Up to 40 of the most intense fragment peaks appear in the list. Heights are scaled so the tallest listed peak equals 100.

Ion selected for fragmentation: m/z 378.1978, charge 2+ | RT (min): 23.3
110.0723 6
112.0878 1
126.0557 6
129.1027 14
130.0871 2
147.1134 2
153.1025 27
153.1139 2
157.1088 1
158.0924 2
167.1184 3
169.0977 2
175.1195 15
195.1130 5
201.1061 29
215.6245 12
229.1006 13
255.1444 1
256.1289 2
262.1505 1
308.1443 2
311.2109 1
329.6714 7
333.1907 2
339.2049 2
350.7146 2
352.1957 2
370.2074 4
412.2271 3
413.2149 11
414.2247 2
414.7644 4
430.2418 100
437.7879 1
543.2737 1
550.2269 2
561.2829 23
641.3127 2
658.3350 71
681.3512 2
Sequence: PPMPASR (almost certain)
Modified residues: none
Elemental formula: C32H54N10O9S
Theoretical neutral mass: 754.3796 Da
Error: +1.9 ppm
Explained intensity: 79%
From protein: Transforming acidic coiled-coil-containing protein 3 (TACC3, Q9Y6A5)
Location: 394-400
Species: Homo sapiens
Measured neutral mass: 754.381 Da
Explained peaks: 112.09 R-NH3 immonium, 157.11 y1-H2O, 158.09 y1-NH3, 167.12 a2, 169.10 internal PA, 175.12 y1, 195.11 b2, 201.11 internal PM-CO, 215.62 y4^2, 229.10 internal PM, 256.13 internal PAS, 262.15 y2, 308.14 b3-H2O, 329.67 y6^2, 333.19 y3, 412.23 y4-H2O, 413.21 y4-NH3, 430.24 y4, 543.27 y5-H2O, 561.28 y5, 641.31 y6-NH3, 658.34 y6

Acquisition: Source organism: Homo sapiens. Spectra were acquired by HCD fragmentation.